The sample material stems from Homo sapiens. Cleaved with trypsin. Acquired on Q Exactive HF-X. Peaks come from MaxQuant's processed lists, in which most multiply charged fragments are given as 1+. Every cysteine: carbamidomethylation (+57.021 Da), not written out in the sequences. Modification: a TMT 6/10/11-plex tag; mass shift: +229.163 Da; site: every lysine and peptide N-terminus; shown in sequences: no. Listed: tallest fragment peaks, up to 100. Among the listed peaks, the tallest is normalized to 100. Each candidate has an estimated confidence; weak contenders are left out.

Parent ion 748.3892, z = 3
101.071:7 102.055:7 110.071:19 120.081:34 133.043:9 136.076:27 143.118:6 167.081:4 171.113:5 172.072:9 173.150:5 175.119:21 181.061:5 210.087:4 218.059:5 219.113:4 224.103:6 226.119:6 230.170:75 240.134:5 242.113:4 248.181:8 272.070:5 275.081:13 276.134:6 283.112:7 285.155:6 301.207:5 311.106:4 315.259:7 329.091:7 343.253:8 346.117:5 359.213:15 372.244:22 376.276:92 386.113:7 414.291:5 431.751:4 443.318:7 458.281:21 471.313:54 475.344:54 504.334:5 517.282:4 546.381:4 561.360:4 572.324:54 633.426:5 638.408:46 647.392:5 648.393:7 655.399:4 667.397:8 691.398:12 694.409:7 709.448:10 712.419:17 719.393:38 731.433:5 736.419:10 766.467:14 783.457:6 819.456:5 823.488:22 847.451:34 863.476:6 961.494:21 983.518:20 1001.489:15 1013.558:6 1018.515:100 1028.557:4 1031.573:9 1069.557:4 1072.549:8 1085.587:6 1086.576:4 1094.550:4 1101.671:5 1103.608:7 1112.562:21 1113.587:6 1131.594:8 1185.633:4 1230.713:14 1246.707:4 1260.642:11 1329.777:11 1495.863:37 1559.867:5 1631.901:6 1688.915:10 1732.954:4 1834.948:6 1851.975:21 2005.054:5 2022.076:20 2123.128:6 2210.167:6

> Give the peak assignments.
376.276 y1
475.344 y2
638.408 y3
709.448 y4
766.467 y5
823.488 y6
983.518 y7
1112.562 y8
359.213 b1
458.281 b2
572.324 b3
719.393 b4
847.451 b5
961.494 b6
1018.515 b7
1131.594 b8
1260.642 b9
1094.550 y8-H2O
1001.489 b7-NH3
1113.587 b8-H2O
691.398 a4
819.456 a5
1103.608 a8
143.118 int. GI-CO
171.113 int. GI
172.072 int. NG
218.059 int. CG
275.081 int. CGG
276.134 int. FQ
285.155 int. NGI
346.117 int. CGGA
101.071 immonium Q
102.055 immonium E
120.081 immonium F
133.043 immonium C(cam)
136.076 immonium Y
230.170 tag ion

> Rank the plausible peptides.
EVNFQNGIECGGAYVK
Confidence in the match: secure, 99%

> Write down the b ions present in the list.
b1, b2, b3, b4, b5, b6, b7, b8 and b9.

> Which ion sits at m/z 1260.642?
m/z 1260.642 is identified as b9, representing the first 9 residues (EVNFQNGIE), charge 1+.

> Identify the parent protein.
Calnexin (CANX, P27824), residues 151 to 166.